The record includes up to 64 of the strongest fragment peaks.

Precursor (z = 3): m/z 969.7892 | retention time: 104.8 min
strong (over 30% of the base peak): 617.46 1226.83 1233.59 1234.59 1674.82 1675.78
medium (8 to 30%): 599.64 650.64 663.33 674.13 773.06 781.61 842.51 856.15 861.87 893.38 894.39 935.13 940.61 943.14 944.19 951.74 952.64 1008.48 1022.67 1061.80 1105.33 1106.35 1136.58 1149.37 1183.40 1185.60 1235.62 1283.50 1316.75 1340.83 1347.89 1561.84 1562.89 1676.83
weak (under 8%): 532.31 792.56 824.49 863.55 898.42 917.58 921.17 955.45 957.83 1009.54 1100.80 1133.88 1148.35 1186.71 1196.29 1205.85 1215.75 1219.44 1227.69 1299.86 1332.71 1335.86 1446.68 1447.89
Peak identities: y5 (663.33) | y6 +E (792.56) | y7 +T (893.38) | y8 +D (1008.48) | y9 +Q (1136.58) | y10 +P (1233.59) | y10^2+ (617.46) | y14^2+ (861.87) | y17^2+ +HVY (1061.80) | y18^2+ +S (1105.33) | y20^2+ +GV (1183.40) | y21^2+ +S (1226.83) | y22^2+ +I (1283.50) | y23^2+ +D (1340.83) | b10 (1022.67) | b11 +Y (1185.60) | b12^2+ +N (650.64) | b13 +F (1446.68) | b14 +D (1561.84) | b14^2+ (781.61) | b15 +I (1674.82) | y8 13C (1009.54) | b11 13C (1186.71) | y10 13C (1234.59) | b14 13C (1562.89) | b15 13C (1675.78)
Top candidate: [Carbamidomethyl]-GLDISGVSHVYNFDIPQDTESYTHR [0.60]; none of these [0.40]
Neutral mass: 2906.346 Da

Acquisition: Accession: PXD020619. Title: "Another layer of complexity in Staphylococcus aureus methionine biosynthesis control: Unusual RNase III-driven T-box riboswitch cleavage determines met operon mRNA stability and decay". The sample material stems from Staphylococcus aureus subsp. aureus str. Newman. Peptides were produced with trypsin as the protease. Precursors were fragmented using CID. The fragment scans are low resolution (about ±0.5 m/z).